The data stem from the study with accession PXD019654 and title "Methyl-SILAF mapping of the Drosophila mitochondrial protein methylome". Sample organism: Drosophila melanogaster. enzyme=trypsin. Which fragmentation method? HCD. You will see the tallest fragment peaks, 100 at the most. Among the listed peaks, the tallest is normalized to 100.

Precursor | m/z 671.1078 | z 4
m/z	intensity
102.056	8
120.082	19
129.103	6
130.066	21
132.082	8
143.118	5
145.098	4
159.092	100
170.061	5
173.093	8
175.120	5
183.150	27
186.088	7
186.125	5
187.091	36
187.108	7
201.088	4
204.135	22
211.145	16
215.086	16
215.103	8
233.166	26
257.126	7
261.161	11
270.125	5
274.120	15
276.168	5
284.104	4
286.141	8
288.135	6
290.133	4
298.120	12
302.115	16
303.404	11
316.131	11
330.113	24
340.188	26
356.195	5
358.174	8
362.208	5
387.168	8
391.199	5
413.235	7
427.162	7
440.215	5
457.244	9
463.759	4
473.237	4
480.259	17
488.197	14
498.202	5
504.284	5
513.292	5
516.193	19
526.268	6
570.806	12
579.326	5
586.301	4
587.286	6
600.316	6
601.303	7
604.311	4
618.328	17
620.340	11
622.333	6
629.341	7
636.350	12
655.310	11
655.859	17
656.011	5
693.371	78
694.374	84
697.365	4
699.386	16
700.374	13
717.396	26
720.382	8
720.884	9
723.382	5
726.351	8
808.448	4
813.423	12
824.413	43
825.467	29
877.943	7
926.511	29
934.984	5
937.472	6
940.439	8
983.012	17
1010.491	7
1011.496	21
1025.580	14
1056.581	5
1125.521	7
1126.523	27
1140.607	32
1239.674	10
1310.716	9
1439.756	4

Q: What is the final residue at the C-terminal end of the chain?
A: K, lysine.

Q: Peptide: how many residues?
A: It contains 25 residues.

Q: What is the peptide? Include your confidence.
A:
1) IFTAANVPIEWEAVDVTPVRGPDGK (confidence 0.99)

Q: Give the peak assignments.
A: 204.135 y2, 473.237 y5, 629.341 y6, 825.467 y8, 413.235 y8(2+), 926.511 y9, 463.759 y9(2+), 1025.580 y10, 513.292 y10(2+), 1140.607 y11, 570.806 y11(2+), 1239.674 y12, 620.340 y12(2+), 1310.716 y13, 655.859 y13(2+), 1439.756 y14, 720.382 y14(2+), 813.423 y15(2+), 877.943 y16(2+), 983.012 y18(2+), 261.161 b2, 362.208 b3, 504.284 b5, 618.328 b6, 717.396 b7, 1056.581 b10, 129.103 y1-18, 186.125 y2-18, 187.108 y2-17, 356.195 y7-17(2+), 600.316 b6-18, 601.303 b6-17, 699.386 b7-18, 700.374 b7-17, 233.166 a2, 257.126 int(AAN), 286.141 int(AVD), 340.188 int(PIE), 358.174 int(TAAN), 387.168 int(WEA), 391.199 int(FTAA), 526.268 int(PIEW), 622.333 int(PVRGPD), 655.310 int(PIEWE), 726.351 int(PIEWEA), 102.056 immonium E, 120.082 immonium F, 159.092 immonium W, 720.884 y14(2+) iso1

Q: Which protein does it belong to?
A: Probable isocitrate dehydrogenase [NAD] subunit alpha, mitochondrial (Idh3a, Q9VWH4), residues 69 to 93.